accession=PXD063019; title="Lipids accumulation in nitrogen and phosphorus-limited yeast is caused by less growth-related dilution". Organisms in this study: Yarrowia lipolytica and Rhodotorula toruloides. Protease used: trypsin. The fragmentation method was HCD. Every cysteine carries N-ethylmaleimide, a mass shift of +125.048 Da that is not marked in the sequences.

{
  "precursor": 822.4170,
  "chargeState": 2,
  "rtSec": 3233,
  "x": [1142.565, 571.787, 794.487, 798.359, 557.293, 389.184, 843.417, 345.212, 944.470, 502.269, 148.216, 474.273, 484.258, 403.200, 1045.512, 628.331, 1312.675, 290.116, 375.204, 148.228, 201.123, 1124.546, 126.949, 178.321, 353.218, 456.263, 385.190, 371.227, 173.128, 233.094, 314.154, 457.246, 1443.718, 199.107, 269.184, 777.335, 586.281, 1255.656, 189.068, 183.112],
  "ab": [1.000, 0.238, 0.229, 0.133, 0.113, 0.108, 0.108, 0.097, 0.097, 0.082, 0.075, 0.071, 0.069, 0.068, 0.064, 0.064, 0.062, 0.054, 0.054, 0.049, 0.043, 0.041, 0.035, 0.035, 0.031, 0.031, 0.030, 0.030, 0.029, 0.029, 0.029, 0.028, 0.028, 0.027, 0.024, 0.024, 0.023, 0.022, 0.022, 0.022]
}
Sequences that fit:
#1 VTMGLPTTGSAAPDPTK (confident, 99%)
Molecular formula: C70H118N18O25S
Backbone bonds with an ion: 10 of 16
Stretches of unproven order: V1-T2, G9-A11, P13-D14, P15-K17
Peak identities: 345.21: y3 +PTK, 557.29: y5 +PD, 628.33: y6 +A, 843.42: y9 +GSA, 944.47: y10 +T, 1045.51: y11 +T, 1142.57: y12 +P, 571.79: y12^2, 1255.66: y13 +L, 1312.68: y14 +G, 1443.72: y15 +M, 201.12: b2 +VT, 389.18: b4 +MG, 502.27: b5 +L, 385.19: y8-NH3^2, 1124.55: y12-H2O, 183.11: b2-H2O, 314.15: b3-H2O, 484.26: b5-H2O, 173.13: a2, 474.27: a5, 189.07: internal-MG, 199.11: internal-PT, 233.09: internal-TM, 290.12: internal-TMG, 403.20: internal-TMGL